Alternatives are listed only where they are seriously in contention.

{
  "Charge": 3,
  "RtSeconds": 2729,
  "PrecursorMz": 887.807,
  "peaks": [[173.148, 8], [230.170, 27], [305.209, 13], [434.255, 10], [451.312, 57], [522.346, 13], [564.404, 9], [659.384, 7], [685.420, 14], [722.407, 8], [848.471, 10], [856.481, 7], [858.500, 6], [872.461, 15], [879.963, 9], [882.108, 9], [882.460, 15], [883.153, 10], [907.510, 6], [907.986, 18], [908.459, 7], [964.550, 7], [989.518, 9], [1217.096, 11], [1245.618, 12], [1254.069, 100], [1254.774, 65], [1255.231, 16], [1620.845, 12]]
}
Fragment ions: {"451.312": "y1 +K[TMTpro]", "685.420": "y3 +YA", "848.471": "y4 +Y", "434.255": "b1 +[TMTpro]-E", "882.460": "b5", "722.407": "b7²⁺ +K[TMTpro]E"}
First choice: [TMTpro]-EAETFK[TMTpro]EQGNAYYAK[TMTpro] (confidence 0.90)
Modifications: a TMTpro tag on the N-terminus, a TMTpro tag on K6 and a TMTpro tag on K15
Monoisotopic mass: 2660.4268 Da
Intensity explained: 22%
Source protein: DnaJ homolog subfamily C member 7 (DNAJC7, Q99615)
Residues whose order the peaks leave open: A2-F5, K6-E7, Q8-A11, Y13-A14

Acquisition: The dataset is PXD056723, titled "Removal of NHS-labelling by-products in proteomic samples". The study's record names Homo sapiens and Bos taurus. Sample conditions: strain: Expi293; material: cell line tryptic peptides; treatment: Tris quench. Digest: trypsin. Data were collected with HCD fragmentation on Orbitrap Ascend.